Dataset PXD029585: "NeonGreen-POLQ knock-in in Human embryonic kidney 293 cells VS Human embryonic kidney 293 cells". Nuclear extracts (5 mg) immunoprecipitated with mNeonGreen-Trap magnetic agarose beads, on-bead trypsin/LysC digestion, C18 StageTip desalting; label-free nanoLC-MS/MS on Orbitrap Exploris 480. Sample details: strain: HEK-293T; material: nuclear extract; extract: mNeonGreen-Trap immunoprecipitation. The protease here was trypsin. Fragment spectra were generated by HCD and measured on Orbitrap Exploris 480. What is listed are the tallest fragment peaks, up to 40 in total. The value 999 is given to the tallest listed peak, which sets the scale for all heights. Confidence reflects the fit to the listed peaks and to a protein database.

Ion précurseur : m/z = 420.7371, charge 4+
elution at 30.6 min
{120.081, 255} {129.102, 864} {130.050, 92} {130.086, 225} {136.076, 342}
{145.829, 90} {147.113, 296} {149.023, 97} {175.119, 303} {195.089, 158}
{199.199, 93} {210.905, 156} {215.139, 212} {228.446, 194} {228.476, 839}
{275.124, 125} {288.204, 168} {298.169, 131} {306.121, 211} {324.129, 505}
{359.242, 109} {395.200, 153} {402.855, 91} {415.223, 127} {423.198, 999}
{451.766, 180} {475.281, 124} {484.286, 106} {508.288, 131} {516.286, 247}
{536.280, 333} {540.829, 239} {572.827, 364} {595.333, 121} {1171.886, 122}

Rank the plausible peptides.
HGEVILENIRPM(+15.99)KK 0.99

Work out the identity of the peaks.
m/z 423.198: b4
m/z 129.102: y1-H2O
m/z 324.129: b3
m/z 572.827: y9^2
m/z 536.280: b5
m/z 147.113: y1
m/z 516.286: y8^2
m/z 540.829: y9-CH4SO^2
m/z 130.086: y1-NH3
m/z 306.121: b3-H2O
m/z 451.766: y7^2
m/z 195.089: b2
m/z 395.200: a4
m/z 508.288: a5
m/z 484.286: y8-CH4SO^2

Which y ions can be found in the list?
y1, y7, y8 and y9.

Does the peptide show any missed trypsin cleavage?
The enzyme failed to cut after K13, giving a count of 1.

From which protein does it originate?
Nesprin-2 (SYNE2, Q8WXH0), residues 3929 to 3942.

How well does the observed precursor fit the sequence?
With a calculated m/z of 420.7370, the error comes to +0.3 ppm.